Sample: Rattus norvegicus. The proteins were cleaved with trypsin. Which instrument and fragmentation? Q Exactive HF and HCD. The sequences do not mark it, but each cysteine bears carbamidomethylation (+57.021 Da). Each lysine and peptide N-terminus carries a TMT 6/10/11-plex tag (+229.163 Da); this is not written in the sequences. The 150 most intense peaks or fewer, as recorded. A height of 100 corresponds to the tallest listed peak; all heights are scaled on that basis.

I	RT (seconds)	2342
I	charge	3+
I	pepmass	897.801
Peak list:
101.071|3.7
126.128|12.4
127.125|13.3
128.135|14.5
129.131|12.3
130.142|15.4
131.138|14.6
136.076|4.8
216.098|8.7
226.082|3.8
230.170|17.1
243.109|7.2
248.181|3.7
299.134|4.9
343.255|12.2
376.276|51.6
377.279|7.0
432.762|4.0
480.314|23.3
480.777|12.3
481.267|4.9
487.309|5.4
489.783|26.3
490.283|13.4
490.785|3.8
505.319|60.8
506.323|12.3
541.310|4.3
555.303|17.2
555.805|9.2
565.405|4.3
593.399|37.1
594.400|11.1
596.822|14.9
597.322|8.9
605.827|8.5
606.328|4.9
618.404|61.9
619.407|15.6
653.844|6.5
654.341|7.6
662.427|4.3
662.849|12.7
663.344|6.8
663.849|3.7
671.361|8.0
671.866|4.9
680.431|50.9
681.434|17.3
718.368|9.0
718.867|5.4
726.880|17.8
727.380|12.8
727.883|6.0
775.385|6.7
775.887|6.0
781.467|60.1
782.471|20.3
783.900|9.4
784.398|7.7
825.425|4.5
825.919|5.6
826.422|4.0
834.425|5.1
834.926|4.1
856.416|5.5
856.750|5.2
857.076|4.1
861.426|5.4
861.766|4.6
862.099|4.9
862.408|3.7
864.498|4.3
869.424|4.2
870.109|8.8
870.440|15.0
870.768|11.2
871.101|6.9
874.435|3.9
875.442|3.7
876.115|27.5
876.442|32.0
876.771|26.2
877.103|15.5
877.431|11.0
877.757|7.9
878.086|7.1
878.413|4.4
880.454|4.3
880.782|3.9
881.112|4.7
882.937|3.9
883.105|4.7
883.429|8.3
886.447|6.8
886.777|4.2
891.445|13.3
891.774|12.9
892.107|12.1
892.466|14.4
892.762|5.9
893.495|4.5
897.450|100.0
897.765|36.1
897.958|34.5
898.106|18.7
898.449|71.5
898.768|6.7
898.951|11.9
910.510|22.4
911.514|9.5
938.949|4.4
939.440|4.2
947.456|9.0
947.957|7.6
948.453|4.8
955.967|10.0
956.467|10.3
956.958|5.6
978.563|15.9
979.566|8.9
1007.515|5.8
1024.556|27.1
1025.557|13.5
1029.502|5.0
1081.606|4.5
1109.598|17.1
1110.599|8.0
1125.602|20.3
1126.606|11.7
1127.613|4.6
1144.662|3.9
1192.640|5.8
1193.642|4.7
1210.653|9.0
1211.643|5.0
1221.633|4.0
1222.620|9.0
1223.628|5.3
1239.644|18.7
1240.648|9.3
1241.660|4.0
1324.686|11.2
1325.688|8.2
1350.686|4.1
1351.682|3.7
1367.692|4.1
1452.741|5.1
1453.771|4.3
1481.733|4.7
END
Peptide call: LHISPSNMTNQNTNEYLEK (99%)
Formula: C110[13C]8H189N29[15N]2O38S; Matched intensity: 64%; Bonds covered: 17 of 18
Ions assigned:
* 376.276 = y_1
* 505.319 = y_2
* 618.404 = y_3
* 781.467 = y_4
* 910.510 = y_5
* 1024.556 = y_6
* 1125.602 = y_7
* 1239.644 = y_8
* 1367.692 = y_9
* 1481.733 = y_10
* 343.255 = b_1
* 480.314 = b_2
* 593.399 = b_3
* 680.431 = b_4
* 432.762 = b_6 2+
* 978.563 = b_7
* 489.783 = b_7 2+
* 1109.598 = b_8
* 555.303 = b_8 2+
* 1210.653 = b_9
* 605.827 = b_9 2+
* 1324.686 = b_10
* 662.849 = b_10 2+
* 1452.741 = b_11
* 726.880 = b_11 2+
* 783.900 = b_12 2+
* 834.425 = b_13 2+
* 891.445 = b_14 2+
* 955.967 = b_15 2+
* 487.309 = y_2-H2O
* 1221.633 = y_8-H2O
* 1222.620 = y_8-NH3
* 1350.686 = y_9-NH3
* 480.777 = b_7-H2O 2+
* 481.267 = b_7-NH3 2+
* 1192.640 = b_9-H2O
* 596.822 = b_9-H2O 2+
* 653.844 = b_10-H2O 2+
* 654.341 = b_10-NH3 2+
* 718.368 = b_11-NH3 2+
* 775.385 = b_12-NH3 2+
* 825.425 = b_13-H2O 2+
* 882.937 = b_14-NH3 2+
* 947.456 = b_15-NH3 2+
* 565.405 = a_3
* 1081.606 = a_8
* 216.098 = internal-TN
* 243.109 = internal-NQ
* 299.134 = internal-PSN
* 101.071 = imm. Q
* 136.076 = imm. Y
* 230.170 = intact tag
* 126.128 = reporter ion
* 127.125 = reporter ion
* 128.135 = reporter ion
* 129.131 = reporter ion
* 130.142 = reporter ion
* 131.138 = reporter ion
* 377.279 = y_1 13C
* 490.283 = b_7 2+ 13C
* 490.785 = b_7 2+ 13C2
* 506.323 = y_2 13C
* 555.805 = b_8 2+ 13C
* 594.400 = b_3 13C
* 597.322 = b_9-H2O 2+ 13C
* 606.328 = b_9 2+ 13C
* 619.407 = y_3 13C
* 681.434 = b_4 13C
* 718.867 = b_11-NH3 2+ 13C
* 727.380 = b_11 2+ 13C
* 727.883 = b_11 2+ 13C2
* 775.887 = b_12-NH3 2+ 13C
* 782.471 = y_4 13C
* 784.398 = b_12 2+ 13C
* 825.919 = b_13-H2O 2+ 13C
* 826.422 = b_13-H2O 2+ 13C2
* 834.926 = b_13 2+ 13C
* 911.514 = y_5 13C
* 947.957 = b_15-NH3 2+ 13C
* 948.453 = b_15-NH3 2+ 13C2
* 956.467 = b_15 2+ 13C
* 979.566 = b_7 13C
* 1025.557 = y_6 13C
* 1110.599 = b_8 13C
* 1126.606 = y_7 13C
* 1127.613 = y_7 13C2
* 1193.642 = b_9-H2O 13C
* 1223.628 = y_8-NH3 13C
* 1240.648 = y_8 13C
* 1241.660 = y_8 13C2
* 1325.688 = b_10 13C
* 1351.682 = y_9-NH3 13C